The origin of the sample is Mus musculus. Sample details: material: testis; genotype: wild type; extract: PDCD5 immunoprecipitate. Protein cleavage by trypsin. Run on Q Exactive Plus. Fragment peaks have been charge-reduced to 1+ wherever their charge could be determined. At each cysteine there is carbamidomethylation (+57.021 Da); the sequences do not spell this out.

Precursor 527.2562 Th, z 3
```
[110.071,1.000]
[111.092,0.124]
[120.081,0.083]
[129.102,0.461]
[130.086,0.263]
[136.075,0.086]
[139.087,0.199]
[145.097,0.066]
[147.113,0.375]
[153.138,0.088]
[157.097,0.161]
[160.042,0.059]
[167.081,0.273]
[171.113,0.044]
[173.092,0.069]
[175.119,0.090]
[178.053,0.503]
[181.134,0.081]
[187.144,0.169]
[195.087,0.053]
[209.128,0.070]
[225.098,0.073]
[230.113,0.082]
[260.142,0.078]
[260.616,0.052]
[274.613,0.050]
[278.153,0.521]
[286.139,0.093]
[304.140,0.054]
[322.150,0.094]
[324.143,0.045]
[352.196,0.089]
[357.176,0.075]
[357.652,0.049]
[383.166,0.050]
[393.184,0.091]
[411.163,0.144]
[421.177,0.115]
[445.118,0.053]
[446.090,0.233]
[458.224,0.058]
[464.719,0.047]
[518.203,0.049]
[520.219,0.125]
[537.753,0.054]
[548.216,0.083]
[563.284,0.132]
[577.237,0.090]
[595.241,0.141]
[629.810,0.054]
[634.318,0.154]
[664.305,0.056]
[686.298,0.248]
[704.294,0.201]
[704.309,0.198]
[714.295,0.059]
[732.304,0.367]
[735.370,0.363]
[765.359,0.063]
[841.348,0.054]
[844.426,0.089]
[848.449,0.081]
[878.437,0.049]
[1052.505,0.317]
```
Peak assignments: Imm-H at 110.071 | y1-H2O at 129.102 | y1-NH3 at 130.086 | int. TA-CO at 145.097 | y1 at 147.113 | a2 at 157.097 | b2-H2O at 167.081 | int. GL at 171.113 | int. TA at 173.092 | int. GH at 195.087 | int. HS at 225.098 | int. TAG at 230.113 | y2-H2O at 260.142 | b5-H2O++ at 260.616 | y2 at 278.153 | int. GLD at 286.139 | b3-H2O at 304.140 | b3 at 322.150 | int. HIT at 352.196 | int. AGLD at 357.176 | b7-H2O++ at 357.652 | y3 at 393.184 | int. HSEG at 411.163 | b9-H2O++ at 464.719 | b5-H2O at 520.219 | b11++ at 537.753 | y5 at 563.284 | b6-H2O at 577.237 | b6 at 595.241 | y12++ at 629.810 | y6 at 634.318 | a7 at 704.309 | b7-H2O at 714.295 | b7 at 732.304 | y7 at 735.370 | y8 at 848.449
Shortlist:
- (ac)-AAHSEGHITAGLDMK - 85%
- anything else - 15%
Modifications: acetylation on the N-terminus; Chemical formula: C66H106N20O23S; Monoisotopic mass: 1578.7460 Da; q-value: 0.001; Source protein: T-complex protein 1 subunit beta (Cct2, P80314); Protein's organism: Mus musculus